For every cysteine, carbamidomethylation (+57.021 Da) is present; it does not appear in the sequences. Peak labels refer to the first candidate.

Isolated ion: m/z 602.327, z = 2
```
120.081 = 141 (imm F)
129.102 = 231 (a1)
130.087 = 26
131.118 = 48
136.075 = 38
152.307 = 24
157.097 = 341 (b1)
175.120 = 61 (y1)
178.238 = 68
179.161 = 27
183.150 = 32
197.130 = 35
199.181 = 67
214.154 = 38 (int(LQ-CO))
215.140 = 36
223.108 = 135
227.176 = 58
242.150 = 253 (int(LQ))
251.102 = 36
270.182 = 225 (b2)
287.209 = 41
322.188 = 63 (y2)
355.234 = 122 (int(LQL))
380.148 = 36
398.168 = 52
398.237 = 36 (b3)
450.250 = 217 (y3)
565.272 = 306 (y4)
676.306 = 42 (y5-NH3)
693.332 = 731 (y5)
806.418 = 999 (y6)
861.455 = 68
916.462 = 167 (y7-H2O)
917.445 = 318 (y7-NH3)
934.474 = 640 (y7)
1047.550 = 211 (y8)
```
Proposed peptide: (+43.01)-LLQLQDQFR
Probability correct: 0.75
Alternatives: anything else (0.25)

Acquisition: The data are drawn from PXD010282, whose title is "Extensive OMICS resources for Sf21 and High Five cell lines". Species in the dataset: Spodoptera frugiperda and Trichoplusia ni. Sample conditions: strain: High Five; material: cells; extract: tryptic peptides, high pH reversed-phase prefractionated; method: MaxQuant Andromeda peak list, HCD FTMS. The enzyme used for digestion was trypsin. Fragment m/z values are singly charged equivalents where a charge could be assigned, and as recorded otherwise.